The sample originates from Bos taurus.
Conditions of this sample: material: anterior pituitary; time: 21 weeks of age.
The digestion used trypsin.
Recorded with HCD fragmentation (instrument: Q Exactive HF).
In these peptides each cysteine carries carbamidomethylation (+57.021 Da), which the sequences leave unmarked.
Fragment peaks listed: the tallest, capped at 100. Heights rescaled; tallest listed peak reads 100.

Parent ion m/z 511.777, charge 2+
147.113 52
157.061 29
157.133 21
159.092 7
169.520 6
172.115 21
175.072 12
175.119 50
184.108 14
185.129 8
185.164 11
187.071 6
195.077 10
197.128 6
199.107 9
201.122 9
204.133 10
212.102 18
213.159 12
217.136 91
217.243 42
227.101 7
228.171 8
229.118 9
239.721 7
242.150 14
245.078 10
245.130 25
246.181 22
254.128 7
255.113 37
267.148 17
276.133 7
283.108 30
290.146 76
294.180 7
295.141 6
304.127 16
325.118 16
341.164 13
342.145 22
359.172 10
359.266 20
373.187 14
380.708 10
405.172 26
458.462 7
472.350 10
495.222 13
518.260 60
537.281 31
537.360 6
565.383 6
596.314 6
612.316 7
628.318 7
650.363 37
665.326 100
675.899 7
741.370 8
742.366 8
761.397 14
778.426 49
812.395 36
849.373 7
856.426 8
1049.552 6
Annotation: y1 (175.12), y4 (537.28), y5 (650.36), y6 (778.43), b2 (245.13), b3 (373.19), b6 (761.40), y6-H2O 2+ (380.71), a2 (217.14)
Top candidate: MLQLFQSR (95%)
PTMs: none
Molecular formula: C45H75N13O12S
Explained intensity: 25%
Precursor neutral mass: 1021.539 Da
Stretches of unproven order: M1-L2, F5-Q6
Probably mixed in: NPFFLDDR, charge 2, m/z 512.25; its peaks: b2 (212.10), y2 (290.15), b3 (359.17), y3 (405.17), y4 (518.26), y5 (665.33), y6 (812.40), b7 (849.37)